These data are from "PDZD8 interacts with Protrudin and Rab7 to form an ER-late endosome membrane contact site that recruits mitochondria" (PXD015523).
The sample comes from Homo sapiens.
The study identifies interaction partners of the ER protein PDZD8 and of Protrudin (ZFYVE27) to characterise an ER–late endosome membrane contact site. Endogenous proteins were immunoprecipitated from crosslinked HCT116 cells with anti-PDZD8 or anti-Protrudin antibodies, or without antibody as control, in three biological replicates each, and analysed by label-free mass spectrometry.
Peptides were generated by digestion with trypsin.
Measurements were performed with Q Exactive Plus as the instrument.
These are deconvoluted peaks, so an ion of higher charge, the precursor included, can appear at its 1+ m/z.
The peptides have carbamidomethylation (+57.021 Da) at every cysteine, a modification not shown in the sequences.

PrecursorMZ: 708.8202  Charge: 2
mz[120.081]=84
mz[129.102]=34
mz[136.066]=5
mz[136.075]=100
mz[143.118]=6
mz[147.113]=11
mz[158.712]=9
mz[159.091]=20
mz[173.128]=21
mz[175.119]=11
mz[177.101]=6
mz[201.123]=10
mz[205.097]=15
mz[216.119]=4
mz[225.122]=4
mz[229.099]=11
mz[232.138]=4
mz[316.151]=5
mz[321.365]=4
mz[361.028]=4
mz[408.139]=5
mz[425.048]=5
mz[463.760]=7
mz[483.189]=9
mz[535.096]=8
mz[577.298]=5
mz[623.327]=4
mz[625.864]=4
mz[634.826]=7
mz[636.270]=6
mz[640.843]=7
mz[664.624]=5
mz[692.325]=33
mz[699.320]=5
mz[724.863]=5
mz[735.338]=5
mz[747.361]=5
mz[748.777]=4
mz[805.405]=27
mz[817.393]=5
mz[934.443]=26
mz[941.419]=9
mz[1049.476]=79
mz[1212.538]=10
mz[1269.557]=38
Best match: FGYDEIDN(-nh3)GYLK
Match probability: 70%
Other possibilities: something unlisted, probability 30%
Observed mass: 1415.626 Da
Fragment annotation:
120.081: imm F
129.102: y1-H2O
136.075: imm Y
147.113: y1
177.101: a2
205.097: b2
408.139: int(YDE)
483.189: b4
577.298: y5
692.325: y6
805.405: y7
934.443: y8
1049.476: y9
1212.538: y10
1269.557: y11